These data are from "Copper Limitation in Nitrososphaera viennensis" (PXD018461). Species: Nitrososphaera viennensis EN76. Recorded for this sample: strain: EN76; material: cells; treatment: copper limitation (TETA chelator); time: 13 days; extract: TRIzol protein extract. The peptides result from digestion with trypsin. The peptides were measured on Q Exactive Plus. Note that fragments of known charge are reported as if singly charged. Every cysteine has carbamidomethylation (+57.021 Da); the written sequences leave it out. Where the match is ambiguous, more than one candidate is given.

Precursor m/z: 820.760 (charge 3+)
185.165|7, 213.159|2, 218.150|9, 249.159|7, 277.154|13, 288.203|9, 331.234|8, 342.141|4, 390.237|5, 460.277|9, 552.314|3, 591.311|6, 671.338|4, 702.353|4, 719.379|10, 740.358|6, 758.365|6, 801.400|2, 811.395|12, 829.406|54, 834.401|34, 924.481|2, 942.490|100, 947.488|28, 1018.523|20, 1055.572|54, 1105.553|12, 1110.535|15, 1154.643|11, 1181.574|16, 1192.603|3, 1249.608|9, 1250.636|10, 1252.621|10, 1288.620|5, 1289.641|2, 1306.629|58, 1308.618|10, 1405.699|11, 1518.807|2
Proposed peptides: {"KVEDAGASAILVGGSSAIDQMELAK": "high, 99%"}
Modifications: none
Chemical formula: C104H178N28O38S
Share of listed intensity explained: 82%
Protein match: Geranylgeranylglyceryl phosphate synthase (NVIE_020530, A0A060HLD8)
Location: 44-68
Peaks accounted for:
218.150 → y2
331.234 → y3
460.277 → y4
591.311 → y5
719.379 → y6
834.401 → y7
947.488 → y8
1018.523 → y9
1105.553 → y10
1249.608 → y12
1306.629 → y13
1405.699 → y14
671.338 → b7
758.365 → b8
829.406 → b9
942.490 → b10
1055.572 → b11
1154.643 → b12
702.353 → y6-NH3
1288.620 → y13-H2O
740.358 → b8-H2O
811.395 → b9-H2O
924.481 → b10-H2O
185.165 → int(LV-CO)
213.159 → int(LV)